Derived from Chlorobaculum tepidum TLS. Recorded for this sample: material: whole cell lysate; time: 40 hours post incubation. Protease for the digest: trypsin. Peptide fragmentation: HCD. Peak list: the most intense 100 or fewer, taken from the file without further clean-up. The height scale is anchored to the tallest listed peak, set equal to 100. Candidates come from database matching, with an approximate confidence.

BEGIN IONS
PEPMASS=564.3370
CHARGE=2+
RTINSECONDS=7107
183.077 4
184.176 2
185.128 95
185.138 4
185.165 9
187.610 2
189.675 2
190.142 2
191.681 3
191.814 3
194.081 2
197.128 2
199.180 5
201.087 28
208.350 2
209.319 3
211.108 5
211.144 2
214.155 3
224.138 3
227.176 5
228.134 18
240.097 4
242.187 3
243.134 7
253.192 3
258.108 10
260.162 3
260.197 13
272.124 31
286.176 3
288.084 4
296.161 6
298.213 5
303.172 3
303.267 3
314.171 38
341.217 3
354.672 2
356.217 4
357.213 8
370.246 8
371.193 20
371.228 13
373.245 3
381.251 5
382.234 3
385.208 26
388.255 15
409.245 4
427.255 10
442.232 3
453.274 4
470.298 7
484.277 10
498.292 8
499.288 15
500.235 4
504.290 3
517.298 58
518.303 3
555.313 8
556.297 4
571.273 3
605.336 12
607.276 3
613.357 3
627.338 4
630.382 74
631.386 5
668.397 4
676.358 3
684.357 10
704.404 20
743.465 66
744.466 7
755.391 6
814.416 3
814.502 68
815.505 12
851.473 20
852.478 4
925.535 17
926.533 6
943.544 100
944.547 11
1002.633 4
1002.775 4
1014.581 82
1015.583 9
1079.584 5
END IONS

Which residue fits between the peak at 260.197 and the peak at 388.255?
The spacing of 128.058 matches glutamine (Q), whose residue mass is 128.059.

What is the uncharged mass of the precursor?
The neutral mass is 1126.659 Da, from (m/z − 1.00728) × 2.

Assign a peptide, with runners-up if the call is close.
IAEALIEQLK
Estimated confidence: 0.99

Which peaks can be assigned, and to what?
y2+ (260.197) | y3+ (388.255) | y4+ (517.298) | y5+ (630.382) | y6+ (743.465) | y7+ (814.502) | y8+ (943.544) | y9+ (1014.581) | b2+ (185.128) | b3+ (314.171) | b4+ (385.208) | b5+ (498.292) | y2-H2O+ (242.187) | y3-H2O+ (370.246) | y3-NH3+ (371.228) | y4-H2O+ (499.288) | y5-NH3+ (613.357) | y8-H2O+ (925.535) | b3-H2O+ (296.161) | a3+ (286.176) | a4+ (357.213) | a5+ (470.298) | internal AE-H2O (183.077) | internal LI-CO (199.180) | internal AE (201.087) | internal LI (227.176) | internal EQ-H2O (240.097) | internal IE (243.134) | internal EQ (258.108) | internal AEA (272.124) | internal ALI (298.213) | internal LIE (356.217) | internal IEQ (371.193) | internal EALI (427.255) | internal LIEQ (484.277) | y4+ M+1 (518.303) | y5+ M+1 (631.386) | y6+ M+1 (744.466) | y7+ M+1 (815.505) | y8-H2O+ M+1 (926.533) | y8+ M+1 (944.547) | y9+ M+1 (1015.583)
Apparently also in the isolation window: VQLVGDDLFVTNSKR, charge 3, m/z 564.31; its peaks: b2+ (228.134) | b3+ (341.217) | y4+ (504.290) | y5+ (605.336) | y6+ (704.404) | y7+ (851.473) | y9+ (1079.584)